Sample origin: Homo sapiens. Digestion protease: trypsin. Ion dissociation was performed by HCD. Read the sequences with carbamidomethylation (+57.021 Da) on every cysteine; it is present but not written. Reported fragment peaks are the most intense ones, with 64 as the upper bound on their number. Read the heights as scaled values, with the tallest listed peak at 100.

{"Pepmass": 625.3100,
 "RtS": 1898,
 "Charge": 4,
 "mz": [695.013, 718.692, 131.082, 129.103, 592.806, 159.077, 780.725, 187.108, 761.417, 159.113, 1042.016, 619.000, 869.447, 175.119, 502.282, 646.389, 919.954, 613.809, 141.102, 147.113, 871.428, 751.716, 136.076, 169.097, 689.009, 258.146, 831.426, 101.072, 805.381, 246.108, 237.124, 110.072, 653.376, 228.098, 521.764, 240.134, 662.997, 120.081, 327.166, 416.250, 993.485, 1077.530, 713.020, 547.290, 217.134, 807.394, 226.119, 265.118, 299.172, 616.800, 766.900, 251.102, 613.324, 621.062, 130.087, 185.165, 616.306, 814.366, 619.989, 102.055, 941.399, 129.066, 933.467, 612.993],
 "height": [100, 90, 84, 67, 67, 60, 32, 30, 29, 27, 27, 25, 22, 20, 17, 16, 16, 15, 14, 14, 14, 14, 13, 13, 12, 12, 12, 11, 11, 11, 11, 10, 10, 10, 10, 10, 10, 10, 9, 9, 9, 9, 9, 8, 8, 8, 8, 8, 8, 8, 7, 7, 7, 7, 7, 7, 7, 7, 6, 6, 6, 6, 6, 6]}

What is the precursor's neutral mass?
A neutral mass of 2497.211 Da follows from (m/z − 1.00728) × 4.

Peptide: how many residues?
Length: 23 residues.

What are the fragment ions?
imm E	102.055
imm F	120.081
y1-H2O	129.103
y1-NH3	130.087
a2	131.082
internal AP-CO	141.102
y1	147.113
b2	159.077
internal SV-CO	159.113
internal AP	169.097
internal SV	187.108
b3-H2O	228.098
internal KE-H2O	240.134
b3	246.108
internal KE	258.146
b4-H2O	327.166
y4	416.250
y5	547.290
prec-NH3⁴⁺	621.062
y19³⁺	718.692
y20³⁺	751.716
y21³⁺	780.725
y7	805.381
y16²⁺	919.954
y8	933.467
y17²⁺	993.485
y18²⁺	1042.016
y19²⁺	1077.530

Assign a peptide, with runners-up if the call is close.
1. SASVAPFTCKTSEAKKEEMPATK - very high, 99%

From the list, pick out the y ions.
y1, y4, y5, y7, y8, y16, y17, y18, y19, y20 and y21.

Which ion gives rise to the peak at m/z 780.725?
Identity of m/z 780.725: y21³⁺ - the last 21 residues (SVAPFTCKTSEAKKEEMPATK), charge 3+.

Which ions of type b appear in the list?
b2 and b3.